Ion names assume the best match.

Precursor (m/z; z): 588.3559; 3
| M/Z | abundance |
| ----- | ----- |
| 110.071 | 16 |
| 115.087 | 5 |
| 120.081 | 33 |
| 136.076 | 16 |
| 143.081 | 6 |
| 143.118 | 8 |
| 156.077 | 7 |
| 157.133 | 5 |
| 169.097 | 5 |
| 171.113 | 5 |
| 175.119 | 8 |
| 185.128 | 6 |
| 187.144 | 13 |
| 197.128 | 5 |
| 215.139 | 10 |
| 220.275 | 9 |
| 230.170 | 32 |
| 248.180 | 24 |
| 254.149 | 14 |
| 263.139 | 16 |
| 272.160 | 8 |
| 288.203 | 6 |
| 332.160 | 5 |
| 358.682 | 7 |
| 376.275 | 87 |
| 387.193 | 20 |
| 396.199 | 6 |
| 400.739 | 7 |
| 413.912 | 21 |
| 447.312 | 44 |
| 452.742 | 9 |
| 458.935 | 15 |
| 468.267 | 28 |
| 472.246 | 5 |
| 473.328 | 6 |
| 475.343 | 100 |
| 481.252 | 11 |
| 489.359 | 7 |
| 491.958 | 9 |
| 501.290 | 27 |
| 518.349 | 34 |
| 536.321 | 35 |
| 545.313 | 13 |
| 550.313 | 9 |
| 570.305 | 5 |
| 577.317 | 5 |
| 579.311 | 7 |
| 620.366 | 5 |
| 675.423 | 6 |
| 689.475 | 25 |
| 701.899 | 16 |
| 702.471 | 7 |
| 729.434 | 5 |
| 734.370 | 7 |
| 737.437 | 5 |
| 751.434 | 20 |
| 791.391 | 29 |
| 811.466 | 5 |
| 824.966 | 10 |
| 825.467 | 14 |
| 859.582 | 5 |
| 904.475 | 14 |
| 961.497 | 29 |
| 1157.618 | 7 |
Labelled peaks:
mz,ion
475.343,y2
376.275,y1
230.170,intact tag
791.391,b6
961.497,b8
689.475,y4
904.475,b7
254.149,int(TGL-H2O)
272.160,int(TGL)
1157.618,b10-H2O
734.370,b5
859.582,y6
Match: [TMT6plex]-QM[Oxidation]AGTGLGLTIVK[TMT6plex]
Estimated probability: 0.99
Competing matches: nothing close
Modified residues: a TMT 6/10/11-plex tag on the N-terminus, oxidation on M2 and a TMT 6/10/11-plex tag on K13
Chemical formula: C72[13C]8H141N17[15N]2O22S
Calculated monoisotopic mass: 1762.0428 Da
Precursor mass error: +1.7 ppm
Intensity explained: 36%
Bond coverage: 7 of 12
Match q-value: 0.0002

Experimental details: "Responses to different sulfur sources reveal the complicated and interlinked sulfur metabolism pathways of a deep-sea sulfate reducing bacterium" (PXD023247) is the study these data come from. Sample: Oceanidesulfovibrio marinus. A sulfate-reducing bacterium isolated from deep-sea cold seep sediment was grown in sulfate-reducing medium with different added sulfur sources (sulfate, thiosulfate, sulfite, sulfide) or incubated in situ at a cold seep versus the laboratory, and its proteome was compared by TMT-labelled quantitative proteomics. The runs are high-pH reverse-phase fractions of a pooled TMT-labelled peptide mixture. For digestion, trypsin was used. The fragmentation method was HCD, and the measurements were made on Q Exactive Plus.